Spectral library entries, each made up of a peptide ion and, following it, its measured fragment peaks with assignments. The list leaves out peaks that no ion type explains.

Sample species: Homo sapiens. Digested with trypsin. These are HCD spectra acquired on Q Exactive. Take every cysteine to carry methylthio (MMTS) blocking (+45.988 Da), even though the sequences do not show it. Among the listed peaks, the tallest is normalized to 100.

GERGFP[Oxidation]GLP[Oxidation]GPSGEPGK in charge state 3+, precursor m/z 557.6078
(120.081 19) imm F
(127.086 6) int GP-28
(129.102 22) y1-18
(130.086 10) y1-17
(143.081 30) int P[Oxidation]G-28
(147.113 5) y1
(155.081 16) int GP
(171.076 61) int P[Oxidation]G
(185.091 6) int PS
(187.071 4) b2
(204.134 15) y2
(224.104 4) int GPS-18
(242.113 6) int GPS
(283.176 4) y3-18
(301.186 82) y3
(336.170 31) y7^2
(343.167 6) b3
(355.161 4) int P[Oxidation]GPS
(359.170 3) b7^2
(364.686 4) y8^2
(371.155 24) int PSGE
(400.192 3) b4
(421.205 31) y9^2
(487.250 11) y5
(519.266 15) a5
(541.223 33) int P[Oxidation]GPSGE
(547.260 10) b5
(574.284 21) y6
(660.307 5) b6
(671.334 29) y7
(689.336 20) a7
(717.330 68) b7
(728.352 27) y8
(802.418 100) a8
(830.417 32) b8
(841.403 41) y9
Estimated confidence: fairly high, 90%